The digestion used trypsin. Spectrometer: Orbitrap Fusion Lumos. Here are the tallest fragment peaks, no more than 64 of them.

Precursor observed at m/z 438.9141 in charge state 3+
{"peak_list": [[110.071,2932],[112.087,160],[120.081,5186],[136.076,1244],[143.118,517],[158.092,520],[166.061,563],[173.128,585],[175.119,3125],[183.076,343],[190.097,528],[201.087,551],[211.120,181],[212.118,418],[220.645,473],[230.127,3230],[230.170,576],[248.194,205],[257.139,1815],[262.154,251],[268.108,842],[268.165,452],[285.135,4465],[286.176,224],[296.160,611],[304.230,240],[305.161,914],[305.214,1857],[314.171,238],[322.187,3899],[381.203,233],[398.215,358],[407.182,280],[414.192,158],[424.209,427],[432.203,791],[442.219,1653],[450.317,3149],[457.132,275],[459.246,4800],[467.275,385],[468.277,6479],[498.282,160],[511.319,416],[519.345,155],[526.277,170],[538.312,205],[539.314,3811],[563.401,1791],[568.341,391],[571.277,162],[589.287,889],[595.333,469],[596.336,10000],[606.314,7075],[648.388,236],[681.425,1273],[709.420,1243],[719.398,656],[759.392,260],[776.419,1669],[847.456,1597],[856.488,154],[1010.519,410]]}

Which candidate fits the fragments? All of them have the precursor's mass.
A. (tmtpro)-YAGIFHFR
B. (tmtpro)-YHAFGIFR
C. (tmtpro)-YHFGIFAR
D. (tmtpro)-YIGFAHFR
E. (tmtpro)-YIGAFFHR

The answer is A. Matched b and y ions per candidate: 13 for A, 4 for B, 3 for C, 7 for D and 8 for E.

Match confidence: very high
Labelled peaks: 175.119 y1; 322.187 y2; 459.246 y3; 230.127 y3²⁺; 606.314 y4; 719.398 y5; 776.419 y6; 847.456 y7; 468.277 b1; 539.314 b2; 596.336 b3; 709.420 b4; 856.488 b5; 158.092 y1-NH3; 305.161 y2-NH3; 442.219 y3-NH3; 589.287 y4-NH3; 759.392 y6-NH3; 511.319 a2; 568.341 a3; 681.425 a4; 257.139 internal FH-CO; 285.135 internal FH; 432.203 internal FHF; 110.071 Imm-H; 112.087 Imm-R-NH3; 120.081 Imm-F; 136.076 Imm-Y; 305.214 cleaved tag